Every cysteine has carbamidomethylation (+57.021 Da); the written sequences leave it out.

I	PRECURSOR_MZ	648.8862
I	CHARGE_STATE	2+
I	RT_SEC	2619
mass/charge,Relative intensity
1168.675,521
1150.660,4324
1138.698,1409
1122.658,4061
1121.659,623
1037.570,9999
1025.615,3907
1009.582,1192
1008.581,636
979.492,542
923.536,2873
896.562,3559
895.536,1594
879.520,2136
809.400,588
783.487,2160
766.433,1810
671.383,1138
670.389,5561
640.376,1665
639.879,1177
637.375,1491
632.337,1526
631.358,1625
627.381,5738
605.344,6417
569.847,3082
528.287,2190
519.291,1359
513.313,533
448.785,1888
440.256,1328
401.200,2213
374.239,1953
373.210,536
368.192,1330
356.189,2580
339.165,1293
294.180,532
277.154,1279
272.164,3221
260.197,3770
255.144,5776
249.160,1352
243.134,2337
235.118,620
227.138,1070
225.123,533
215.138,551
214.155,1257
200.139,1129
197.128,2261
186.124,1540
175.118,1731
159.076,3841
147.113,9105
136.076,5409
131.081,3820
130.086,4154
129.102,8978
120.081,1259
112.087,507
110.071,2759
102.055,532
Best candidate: SALELRPGVNIK - 99%
PTMs: none | Molecular formula: C57H101N17O17 | Theoretical neutral mass: 1295.7561 Da | Intensity explained: 66% | Neutral mass: 1295.758 Da
Fragment annotation:
| m/z | ion |
|---|---|
| 102.055 | immonium E |
| 112.087 | immonium R-17 |
| 129.102 | y1-18 |
| 130.086 | y1-17 |
| 131.081 | a2 |
| 147.113 | y1 |
| 159.076 | b2 |
| 215.138 | internal-LE-28 |
| 225.123 | internal-LE-18 |
| 243.134 | internal-LE |
| 260.197 | y2 |
| 272.164 | b3 |
| 368.192 | internal-PGVN |
| 373.210 | a4 |
| 374.239 | y3 |
| 401.200 | b4 |
| 448.785 | y8^2+ |
| 513.313 | y9^2+ |
| 519.291 | b10^2+ |
| 569.847 | y10^2+ |
| 627.381 | y6 |
| 639.879 | precursor-18^2+ |
| 640.376 | precursor-17^2+ |
| 670.389 | b6 |
| 783.487 | y7 |
| 895.536 | a9 |
| 896.562 | y8 |
| 923.536 | b9 |
| 1008.581 | y9-17 |
| 1009.582 | a10 |
| 1025.615 | y9 |
| 1037.570 | b10 |
| 1121.659 | y10-17 |
| 1122.658 | a11 |
| 1138.698 | y10 |
| 1150.660 | b11 |

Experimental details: The analysed material came from Nasonia vitripennis. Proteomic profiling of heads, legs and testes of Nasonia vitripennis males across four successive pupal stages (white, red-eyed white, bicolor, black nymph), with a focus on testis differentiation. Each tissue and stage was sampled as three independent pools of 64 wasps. Digest: trypsin. What were the spectra measured on? Q Exactive HF.